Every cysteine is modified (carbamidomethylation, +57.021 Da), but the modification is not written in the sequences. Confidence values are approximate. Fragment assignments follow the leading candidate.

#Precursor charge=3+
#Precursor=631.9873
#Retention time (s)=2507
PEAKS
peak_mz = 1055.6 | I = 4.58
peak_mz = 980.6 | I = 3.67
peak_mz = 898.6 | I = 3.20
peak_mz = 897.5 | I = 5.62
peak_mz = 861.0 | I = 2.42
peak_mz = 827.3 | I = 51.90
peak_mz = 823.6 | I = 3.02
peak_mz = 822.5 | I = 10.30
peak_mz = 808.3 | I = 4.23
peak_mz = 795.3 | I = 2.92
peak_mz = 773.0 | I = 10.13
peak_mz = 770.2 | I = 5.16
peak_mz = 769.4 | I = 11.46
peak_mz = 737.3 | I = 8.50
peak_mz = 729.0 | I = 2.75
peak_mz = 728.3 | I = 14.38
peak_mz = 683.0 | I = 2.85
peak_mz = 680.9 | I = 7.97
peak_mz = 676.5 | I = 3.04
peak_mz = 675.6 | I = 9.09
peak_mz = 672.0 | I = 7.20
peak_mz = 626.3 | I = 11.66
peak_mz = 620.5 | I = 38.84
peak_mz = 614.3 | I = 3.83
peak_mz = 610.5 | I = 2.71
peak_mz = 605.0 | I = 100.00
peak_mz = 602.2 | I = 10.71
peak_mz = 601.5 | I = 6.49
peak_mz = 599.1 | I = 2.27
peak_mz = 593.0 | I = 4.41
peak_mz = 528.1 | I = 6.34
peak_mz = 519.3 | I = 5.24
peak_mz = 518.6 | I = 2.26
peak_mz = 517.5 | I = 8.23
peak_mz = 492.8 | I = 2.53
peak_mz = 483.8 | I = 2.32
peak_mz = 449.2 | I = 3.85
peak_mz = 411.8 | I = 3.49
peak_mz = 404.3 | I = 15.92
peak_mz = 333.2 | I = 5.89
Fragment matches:
| m/z | ion |
|---|---|
| 333.2 | y3 |
| 404.3 | y4 |
| 517.5 | y5 |
| 675.6 | y7 |
| 822.5 | y8 |
| 411.8 | y8²⁺ |
| 980.6 | y10 |
| 827.3 | y16²⁺ |
| 610.5 | b11²⁺ |
| 897.5 | b8-NH3 |
| 737.3 | b14-H2O²⁺ or b14-NH3²⁺ |
| 769.4 | y15²⁺ or b7-NH3 |
| 626.3 | prec-H2O³⁺ |
| 518.6 | y5 M+1 |
| 676.5 | y7 M+1 |
| 823.6 | y8 M+1 |
| 898.6 | b8-NH3 M+1 |
Proposed peptide: QLDSSRVQSAM(ox)ASIAASR [90%]
Modifications: oxidation on M11; Formula: C75H132N26O29S; Precursor mass error: +1.4 ppm; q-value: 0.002; Species: Arabidopsis thaliana; Observed mass: 1892.940 Da; Order not shown by the fragments: Q1-L2, D3-Q8, S9-A10, A12-S13, A16-R18

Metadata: The origin of the sample is Arabidopsis thaliana. Sample conditions: material: leaf; time: 6 weeks after germination; medium: soil, short-day; extract: Strep-Tactin XT affinity pull-down eluate. Enzyme: trypsin. Spectra were acquired by CID fragmentation; the instrument was Q Exactive HF. Fragment m/z values are accurate only to about 0.5.